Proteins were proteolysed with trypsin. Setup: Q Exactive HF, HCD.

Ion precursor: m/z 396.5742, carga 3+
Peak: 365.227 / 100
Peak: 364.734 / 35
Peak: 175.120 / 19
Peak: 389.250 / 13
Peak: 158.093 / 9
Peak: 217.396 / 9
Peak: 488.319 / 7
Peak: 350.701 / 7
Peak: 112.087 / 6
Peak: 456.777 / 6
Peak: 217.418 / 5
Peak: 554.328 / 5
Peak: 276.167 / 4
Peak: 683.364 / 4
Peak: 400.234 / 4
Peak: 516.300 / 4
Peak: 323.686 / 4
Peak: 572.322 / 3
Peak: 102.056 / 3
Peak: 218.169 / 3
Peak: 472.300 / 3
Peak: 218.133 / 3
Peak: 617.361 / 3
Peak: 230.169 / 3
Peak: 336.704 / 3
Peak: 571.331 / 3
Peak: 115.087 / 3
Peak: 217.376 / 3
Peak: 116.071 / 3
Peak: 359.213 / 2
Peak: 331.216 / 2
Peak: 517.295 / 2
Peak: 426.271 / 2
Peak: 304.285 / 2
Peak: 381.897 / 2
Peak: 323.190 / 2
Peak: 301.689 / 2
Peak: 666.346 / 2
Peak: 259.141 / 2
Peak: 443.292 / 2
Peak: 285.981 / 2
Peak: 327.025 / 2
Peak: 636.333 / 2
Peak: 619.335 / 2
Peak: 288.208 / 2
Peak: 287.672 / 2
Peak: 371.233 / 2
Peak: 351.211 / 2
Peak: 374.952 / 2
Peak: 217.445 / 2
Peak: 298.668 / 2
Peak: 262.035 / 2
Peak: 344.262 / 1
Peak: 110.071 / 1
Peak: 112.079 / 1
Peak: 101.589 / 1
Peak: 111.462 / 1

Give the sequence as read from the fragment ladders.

The precursor has m/z 396.5742 and charge 3+, which gives a neutral mass of 1186.701 Da.

Starting from water plus a proton (19.018), the y series reads from the C-terminus:
y1 175.120: +156.102 = R
y2 276.167: +101.047 = T
y3 389.250: +113.083 = L/I
y4 488.319: +99.069 = V
y5 617.361: +129.042 = E
Between the last y ion and the whole peptide (MH+): 570.35 = a gap of unknown composition

Partial sequence: {570.35}EVLTR. Any L could be I.

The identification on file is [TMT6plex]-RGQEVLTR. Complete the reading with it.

[TMT6plex]-RGQ accounts for the 570.35 gap (calc. 570.344).
Peptide mass: 1186.699 Da (calculated).

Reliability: confident
Ions assigned:
| m/z | ion |
|---|---|
| 175.120 | y1 |
| 276.167 | y2 |
| 389.250 | y3 |
| 488.319 | y4 |
| 617.361 | y5 |
| 443.292 | b2 |
| 350.701 | b4^2 |
| 400.234 | b5^2 |
| 456.777 | b6^2 |
| 158.093 | y1-NH3 |
| 259.141 | y2-NH3 |
| 554.328 | b3-NH3 |
| 683.364 | b4-NH3 |
| 102.056 | imm. E |
| 112.087 | imm. R-NH3 |
| 230.169 | cleaved tag |